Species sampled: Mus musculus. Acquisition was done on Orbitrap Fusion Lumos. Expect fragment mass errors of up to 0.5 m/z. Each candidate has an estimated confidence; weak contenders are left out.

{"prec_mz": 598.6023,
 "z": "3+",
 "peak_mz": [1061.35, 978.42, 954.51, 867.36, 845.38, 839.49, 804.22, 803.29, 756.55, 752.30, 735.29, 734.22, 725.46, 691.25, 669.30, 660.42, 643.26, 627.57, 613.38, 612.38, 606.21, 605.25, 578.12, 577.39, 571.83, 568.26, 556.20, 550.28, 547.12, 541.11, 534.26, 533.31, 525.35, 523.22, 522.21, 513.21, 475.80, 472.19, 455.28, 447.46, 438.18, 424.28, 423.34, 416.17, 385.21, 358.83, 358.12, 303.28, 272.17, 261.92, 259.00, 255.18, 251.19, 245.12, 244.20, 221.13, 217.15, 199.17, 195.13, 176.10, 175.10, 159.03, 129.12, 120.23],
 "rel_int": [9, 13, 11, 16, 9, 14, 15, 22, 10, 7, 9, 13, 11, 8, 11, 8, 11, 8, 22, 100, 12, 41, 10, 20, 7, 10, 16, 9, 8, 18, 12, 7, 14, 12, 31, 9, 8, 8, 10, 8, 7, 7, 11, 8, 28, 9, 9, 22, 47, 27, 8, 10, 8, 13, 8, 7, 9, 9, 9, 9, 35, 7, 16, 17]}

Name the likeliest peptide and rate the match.
M(+15.99)RETAFDEEM(+15.99)HLPR, probability 99%

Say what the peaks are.
y1+	175.10
b3++	217.15
y2-NH3+	255.18
y2+	272.17
b5++	303.28
y3+	385.21
b3-NH3+	416.17
y4+	522.21
y4+ isotope	523.22
b4+	534.26
b5+	605.25
b5+ isotope	606.21
y5+	669.30
b6+	752.30
b7+	867.36
b8-H2O+	978.42

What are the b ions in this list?
b3, b4, b5, b6 and b7.

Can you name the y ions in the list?
y1, y2, y3, y4 and y5.

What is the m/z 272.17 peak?
Assignment for m/z 272.17: y2+, i.e. the last 2 residues (PR), charge 1+.

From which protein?
G-protein coupled receptor family C group 5 member B (Gprc5b, Q923Z0), residues 315 to 328.